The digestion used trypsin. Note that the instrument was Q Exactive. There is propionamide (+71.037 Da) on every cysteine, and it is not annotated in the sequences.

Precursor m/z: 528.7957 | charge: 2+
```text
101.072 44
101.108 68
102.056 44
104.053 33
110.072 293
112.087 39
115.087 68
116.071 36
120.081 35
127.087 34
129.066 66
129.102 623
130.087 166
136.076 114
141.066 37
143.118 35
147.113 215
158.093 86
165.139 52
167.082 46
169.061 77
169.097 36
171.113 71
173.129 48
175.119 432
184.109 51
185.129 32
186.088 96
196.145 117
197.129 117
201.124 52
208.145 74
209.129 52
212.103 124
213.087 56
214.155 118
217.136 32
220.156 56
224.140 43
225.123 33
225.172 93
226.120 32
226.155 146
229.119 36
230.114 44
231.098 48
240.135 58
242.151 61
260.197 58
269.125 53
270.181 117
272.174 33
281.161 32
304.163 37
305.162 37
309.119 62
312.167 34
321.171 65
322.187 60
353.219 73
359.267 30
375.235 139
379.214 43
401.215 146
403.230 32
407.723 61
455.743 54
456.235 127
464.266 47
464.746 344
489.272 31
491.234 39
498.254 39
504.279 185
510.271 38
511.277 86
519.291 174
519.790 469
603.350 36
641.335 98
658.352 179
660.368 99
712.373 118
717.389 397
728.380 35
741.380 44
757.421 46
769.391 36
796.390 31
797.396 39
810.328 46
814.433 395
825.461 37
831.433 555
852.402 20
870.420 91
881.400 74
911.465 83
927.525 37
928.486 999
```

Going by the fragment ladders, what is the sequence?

The 2+ precursor at m/z 528.7957 corresponds to a neutral mass of 1055.577 Da.

y ladder from the C-terminus, baseline water + proton = 19.018:
y1 175.119: +156.101 = R
y3 375.235: +200.116 = a gap, perhaps L/I + S, or T + V
y4 504.279: +129.044 = E
y5 603.350: +99.071 = V
y6 660.368: +57.018 = G
y7 717.389: +57.021 = G
y8 831.433: +114.044 = N
y9 928.486: +97.053 = P
Last y ion to whole peptide (MH+): 128.10 = K

b ladder from the N-terminus, baseline proton = 1.007:
b2 226.155: +225.148 = a gap, perhaps K + P
b(n) 769.391: +543.236 = a stretch that the mass alone does not identify
From the end of the b ladder to the whole peptide (MH+, less water): 269.18 = a gap, perhaps L/I + R

b 769.391 plus y 375.235 differs from the neutral mass plus two protons by 87.03 = S
b 769.391 plus y 175.119 differs from the neutral mass plus two protons by 113.08 = L/I

The matched peptide reads KPNGGVESLR and has a calculated mass of 1055.572 Da. The masses do not tell L from I, so that choice is not read from the ladders.

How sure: high
Identified fragments:
  175.12 y1
  375.24 y3
  504.28 y4
  603.35 y5
  660.37 y6
  717.39 y7
  831.43 y8
  928.49 y9
  464.75 y9^2
  226.16 b2
  769.39 b8
  158.09 y1-17
  911.47 y9-17
  455.74 y9-18^2
  456.24 y9-17^2
  208.15 b2-18
  209.13 b2-17
  322.19 b3-18
  379.21 b4-18
  101.11 a1
  519.79 parent-18^2
  173.13 internal SL-28
  184.11 internal PN-28
  201.12 internal SL
  212.10 internal PN
  229.12 internal VE
  269.13 internal PNG
  102.06 imm. E
  112.09 imm. R-17
Apparently also in the isolation window: ETIAHTVER (2+), giving b2 231.10, y2 304.16, y3 403.23, y5 641.34, y6 712.37, y7 825.46